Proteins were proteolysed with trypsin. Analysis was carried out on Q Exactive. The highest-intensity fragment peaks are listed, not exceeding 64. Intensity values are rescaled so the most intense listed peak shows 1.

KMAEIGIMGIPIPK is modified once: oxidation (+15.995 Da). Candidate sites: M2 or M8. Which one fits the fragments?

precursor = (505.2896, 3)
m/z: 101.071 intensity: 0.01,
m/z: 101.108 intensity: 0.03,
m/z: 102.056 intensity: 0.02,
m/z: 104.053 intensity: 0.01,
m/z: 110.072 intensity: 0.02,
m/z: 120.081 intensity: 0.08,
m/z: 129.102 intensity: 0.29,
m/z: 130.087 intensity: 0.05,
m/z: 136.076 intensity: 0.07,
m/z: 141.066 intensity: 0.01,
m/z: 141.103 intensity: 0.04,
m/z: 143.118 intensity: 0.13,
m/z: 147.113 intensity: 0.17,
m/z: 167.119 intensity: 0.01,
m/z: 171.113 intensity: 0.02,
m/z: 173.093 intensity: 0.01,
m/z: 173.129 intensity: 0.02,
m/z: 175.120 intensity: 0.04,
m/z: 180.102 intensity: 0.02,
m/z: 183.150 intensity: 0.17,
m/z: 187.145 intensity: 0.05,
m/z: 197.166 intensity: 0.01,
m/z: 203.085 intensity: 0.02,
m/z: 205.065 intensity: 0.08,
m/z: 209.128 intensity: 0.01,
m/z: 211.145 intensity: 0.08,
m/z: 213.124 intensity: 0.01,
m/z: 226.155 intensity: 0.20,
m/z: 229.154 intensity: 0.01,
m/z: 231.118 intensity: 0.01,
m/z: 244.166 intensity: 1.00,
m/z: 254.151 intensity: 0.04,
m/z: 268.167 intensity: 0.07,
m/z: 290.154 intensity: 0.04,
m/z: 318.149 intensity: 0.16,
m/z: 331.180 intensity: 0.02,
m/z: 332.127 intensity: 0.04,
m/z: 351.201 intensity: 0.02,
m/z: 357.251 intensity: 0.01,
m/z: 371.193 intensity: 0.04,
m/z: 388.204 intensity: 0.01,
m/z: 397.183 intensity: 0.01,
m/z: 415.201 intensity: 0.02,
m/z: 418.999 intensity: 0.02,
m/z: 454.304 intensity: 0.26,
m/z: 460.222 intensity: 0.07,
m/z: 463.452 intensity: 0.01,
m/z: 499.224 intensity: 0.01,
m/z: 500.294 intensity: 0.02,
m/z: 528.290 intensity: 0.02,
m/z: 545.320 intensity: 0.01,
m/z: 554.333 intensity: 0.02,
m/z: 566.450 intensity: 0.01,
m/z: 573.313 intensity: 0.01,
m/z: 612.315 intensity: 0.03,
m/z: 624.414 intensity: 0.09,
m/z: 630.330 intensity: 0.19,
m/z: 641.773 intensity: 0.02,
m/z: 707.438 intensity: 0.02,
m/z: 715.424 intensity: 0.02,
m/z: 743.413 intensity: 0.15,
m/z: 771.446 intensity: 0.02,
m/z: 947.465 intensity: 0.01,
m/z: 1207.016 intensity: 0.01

ion(s): b4 at 460.222, b6 at 630.330 and b7 at 743.413 | fits: M8 | does not fit: M2. The answer is M8, corresponding to KMAEIGIM[Oxidation]GIPIPK.

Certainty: 99%
Fragment annotation:
- a1, 101.108
- E immonium, 102.056
- M immonium, 104.053
- y1-H2O, 129.102
- y1-NH3, 130.087
- int. IG-CO, 143.118
- y1, 147.113
- int. IG, 171.113
- int. IP-CO, 183.150
- int. MA, 203.085
- int. M[Oxidation]G, 205.065
- int. IP, 211.145
- y2-H2O, 226.155
- y2, 244.166
- int. GIP, 268.167
- int. GIM[Oxidation], 318.149
- b3, 331.180
- int. MAE, 332.127
- y3, 357.251
- int. AEIG, 371.193
- int. M[Oxidation]GIP, 415.201
- y4, 454.304
- b4, 460.222
- b5, 573.313
- b6-H2O, 612.315
- y6, 624.414
- b6, 630.330
- a7, 715.424
- b7, 743.413
- y7, 771.446
- b9, 947.465